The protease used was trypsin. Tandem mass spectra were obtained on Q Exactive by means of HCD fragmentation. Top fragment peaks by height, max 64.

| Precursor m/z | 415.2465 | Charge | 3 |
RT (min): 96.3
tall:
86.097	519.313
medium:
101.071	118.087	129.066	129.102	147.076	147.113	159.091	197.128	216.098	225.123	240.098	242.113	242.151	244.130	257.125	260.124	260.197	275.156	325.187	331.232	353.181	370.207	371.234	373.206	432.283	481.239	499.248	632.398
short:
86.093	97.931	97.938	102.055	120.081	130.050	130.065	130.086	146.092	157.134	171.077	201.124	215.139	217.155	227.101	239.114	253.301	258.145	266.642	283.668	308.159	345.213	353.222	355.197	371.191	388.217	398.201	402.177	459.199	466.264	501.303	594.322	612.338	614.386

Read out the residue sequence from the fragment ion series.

Precursor m/z 415.2465, charge 3+, neutral mass 1242.718 Da.

Reading the y ions from the C-terminus, with water plus a proton (19.018) as the start:
y1 147.113: +128.095 = K
y2 260.197: +113.084 = L/I
y3 331.232: +71.035 = A
y4 432.283: +101.051 = T
y5 519.313: +87.030 = S
y6 632.398: +113.085 = L/I
Difference between MH+ and the last y ion: 611.33 = a gap, left open

b-ion ladder, read starting at the N-terminus, from a single proton (1.007):
b 371.191: +370.184 = a gap, left open
b 499.248: +128.057 = Q
b 612.338: +113.090 = L/I

Combined: [370.184 Da]QLLSTALK. These steps give only the mass of each gap. I and L are not distinguished.

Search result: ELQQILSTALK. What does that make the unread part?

ELQ accounts for the 370.184 gap (calc. 370.185).
Total: 1242.718 Da calculated, 1242.718 Da from the precursor.

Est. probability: 0.99
Fragment ions: 86.097 imm. L/I | 101.071 imm. Q | 102.055 a1 | 129.102 y1-H2O | 130.086 y1-NH3 | 147.113 y1 | 201.124 LS internal | 215.139 a2 | 225.123 b2-H2O | 242.113 STA-H2O internal | 242.151 LQ internal | 257.125 QQ internal | 260.124 STA internal | 260.197 y2 | 331.232 y3 | 353.181 b3-H2O | 370.207 LQQ internal | 371.191 b3 | 373.206 LSTA internal | 432.283 y4 | 481.239 b4-H2O | 499.248 b4 | 501.303 y9++ | 519.313 y5 | 594.322 b5-H2O | 612.338 b5 | 614.386 y6-H2O | 632.398 y6